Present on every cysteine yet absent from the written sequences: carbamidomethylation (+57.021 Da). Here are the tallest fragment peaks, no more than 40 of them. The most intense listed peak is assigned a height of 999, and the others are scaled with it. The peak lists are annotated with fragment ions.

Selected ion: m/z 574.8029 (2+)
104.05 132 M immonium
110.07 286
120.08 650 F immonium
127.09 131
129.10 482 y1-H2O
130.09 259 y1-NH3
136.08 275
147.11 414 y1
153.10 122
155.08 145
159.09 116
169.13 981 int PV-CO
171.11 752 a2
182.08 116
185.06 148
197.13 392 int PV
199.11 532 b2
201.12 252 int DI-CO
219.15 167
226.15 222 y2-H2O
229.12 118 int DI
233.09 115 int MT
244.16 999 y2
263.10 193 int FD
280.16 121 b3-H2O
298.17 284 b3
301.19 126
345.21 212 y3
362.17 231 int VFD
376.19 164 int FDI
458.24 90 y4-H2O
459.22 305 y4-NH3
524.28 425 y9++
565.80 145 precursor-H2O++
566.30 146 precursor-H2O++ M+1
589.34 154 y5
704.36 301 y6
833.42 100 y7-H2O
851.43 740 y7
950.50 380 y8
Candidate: TPVFDIMTPK (confidence 0.99)
Modified residues: none; Elemental formula: C53H85N11O15S; Precursor error: -3.0 ppm; Explained intensity: 86%; Backbone bonds with an ion: 8 of 9; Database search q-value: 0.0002; Source protein: Uncharacterized protein (Bma-dig-1, A0A4E9F4E4); Residues: 2007-2016; Residues the ladder does not order: I6-M7

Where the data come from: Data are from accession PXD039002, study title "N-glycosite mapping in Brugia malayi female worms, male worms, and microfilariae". Species: Brugia malayi. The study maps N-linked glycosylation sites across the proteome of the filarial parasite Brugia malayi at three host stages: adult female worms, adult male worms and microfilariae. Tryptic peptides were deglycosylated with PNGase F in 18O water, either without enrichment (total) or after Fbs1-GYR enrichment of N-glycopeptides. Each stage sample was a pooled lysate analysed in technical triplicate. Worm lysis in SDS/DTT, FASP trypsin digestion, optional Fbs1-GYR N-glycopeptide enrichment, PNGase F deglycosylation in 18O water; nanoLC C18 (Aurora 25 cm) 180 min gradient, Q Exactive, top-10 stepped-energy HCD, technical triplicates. Sample details: material: microfilariae; time: microfilariae; treatment: PNGase F deglycosylation in 18O water; extract: total tryptic peptides (no enrichment). Digestion of the proteins employed trypsin. Spectra from Q Exactive, fragmentation method HCD.